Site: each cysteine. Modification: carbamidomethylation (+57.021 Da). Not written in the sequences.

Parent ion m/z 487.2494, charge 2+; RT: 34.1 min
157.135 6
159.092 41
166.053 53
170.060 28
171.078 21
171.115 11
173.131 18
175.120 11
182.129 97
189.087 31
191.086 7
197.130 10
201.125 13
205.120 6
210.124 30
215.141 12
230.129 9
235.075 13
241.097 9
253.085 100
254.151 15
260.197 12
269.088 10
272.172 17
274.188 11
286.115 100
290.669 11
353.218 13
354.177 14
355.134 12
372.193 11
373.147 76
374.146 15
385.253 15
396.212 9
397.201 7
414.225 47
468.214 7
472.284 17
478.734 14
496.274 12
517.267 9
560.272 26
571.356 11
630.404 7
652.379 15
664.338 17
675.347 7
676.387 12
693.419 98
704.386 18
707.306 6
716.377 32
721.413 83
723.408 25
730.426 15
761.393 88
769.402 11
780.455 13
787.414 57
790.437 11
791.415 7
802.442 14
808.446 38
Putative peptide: WARPPISM[+15.9949] - 0.99
Formula: C44H68N12O11S; Theoretical neutral mass: 972.4851 Da; Precursor error: -0.9 ppm; Source protein: AP-2 complex subunit mu (Ap2m1, P84092); Residues: 381-388; Cleavage: one end was not made by the enzyme; Residues the ladder does not order: P4-I6
Fragment matches: 166.053 [y1]; 253.085 [y2]; 560.272 [y5]; 716.377 [y6]; 787.414 [y7]; 414.225 [b3]; 721.413 [b6]; 808.446 [b7]; 189.087 [y2-64]; 235.075 [y2-18]; 496.274 [y5-64]; 652.379 [y6-64]; 769.402 [y7-18]; 396.212 [b3-18]; 397.201 [b3-17]; 704.386 [b6-17]; 790.437 [b7-18]; 791.415 [b7-17]; 230.129 [a2]; 693.419 [a6]; 780.455 [a7]; 478.734 [precursor-17^2]; 159.092 [W immonium]

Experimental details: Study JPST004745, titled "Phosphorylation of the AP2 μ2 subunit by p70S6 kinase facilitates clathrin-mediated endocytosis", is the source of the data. The specimen is from Rattus rattus. Conditions of this sample: treatment: vehicle (DMSO). Enzymatic digestion was performed using trypsin. The measurements used LTQ Orbitrap Elite as the mass spectrometer and HCD for fragmentation.